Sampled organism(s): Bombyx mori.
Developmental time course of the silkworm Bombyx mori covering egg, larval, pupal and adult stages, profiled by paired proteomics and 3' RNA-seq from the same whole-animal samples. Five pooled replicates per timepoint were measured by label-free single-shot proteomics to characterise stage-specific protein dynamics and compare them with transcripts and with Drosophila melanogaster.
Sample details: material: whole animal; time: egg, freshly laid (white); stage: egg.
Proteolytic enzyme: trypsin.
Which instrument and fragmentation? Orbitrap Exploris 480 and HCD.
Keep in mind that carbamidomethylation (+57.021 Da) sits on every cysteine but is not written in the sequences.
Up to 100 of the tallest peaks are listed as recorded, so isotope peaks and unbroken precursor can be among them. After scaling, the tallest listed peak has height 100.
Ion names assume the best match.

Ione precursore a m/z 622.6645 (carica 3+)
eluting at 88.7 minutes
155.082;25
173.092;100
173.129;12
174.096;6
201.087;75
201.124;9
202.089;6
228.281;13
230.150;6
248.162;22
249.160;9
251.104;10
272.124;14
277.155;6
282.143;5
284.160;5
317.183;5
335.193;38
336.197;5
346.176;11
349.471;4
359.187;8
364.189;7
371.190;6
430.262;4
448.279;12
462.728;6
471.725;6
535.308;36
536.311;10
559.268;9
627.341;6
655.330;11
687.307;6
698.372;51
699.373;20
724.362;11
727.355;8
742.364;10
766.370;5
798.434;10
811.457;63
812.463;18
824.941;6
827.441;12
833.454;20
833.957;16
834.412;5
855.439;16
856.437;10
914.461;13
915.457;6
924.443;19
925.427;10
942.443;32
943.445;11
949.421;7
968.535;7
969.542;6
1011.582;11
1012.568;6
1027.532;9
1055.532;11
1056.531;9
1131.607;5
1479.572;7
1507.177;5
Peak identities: y2 +TK at 248.162, y3 +S at 335.193, y4 +L at 448.279, y5 +S at 535.308, y6 +Y at 698.372, y7 +L at 811.457, y9 +SI at 1011.582, y15++ at 833.454, b2 +AE at 201.087, b3 +A at 272.124, b5 +MR at 559.268, b7 +PA at 727.355, b9 +QS at 942.443, b9++ at 471.725, b10 +I at 1055.532, y2-H2O at 230.150, y3-H2O at 317.183, y4-H2O at 430.262, y15-NH3++ at 824.941, b9-H2O at 924.443, b9-NH3 at 925.427, b9-H2O++ at 462.728, a2 at 173.092, a10 at 1027.532, int. SI-CO at 173.129, int. SI at 201.124, int. LY-CO at 249.160, int. YS at 251.104, int. LY at 277.155, int. LYS-H2O at 346.176, int. AMR at 359.187, int. LYS at 364.189, a2 13C at 174.096, b2 13C at 202.089, y3 13C at 336.197, y5 13C at 536.311, y6 13C at 699.373, y7 13C at 812.463, y15++ 13C at 833.957, b9 13C at 943.445, b10 13C at 1056.531
Match: AEAMRPAQSILYSLSTK
Match confidence: 0.99
Competing matches: none found
Chemical formula: C81H136N22O26S
Monoisotopic mass: 1864.9717 Da
Mass error: -0.0 ppm
Matched intensity: 77%
Backbone bonds with an ion: 12 of 16
Taxon: Bombyx mori
Observed mass: 1864.972 Da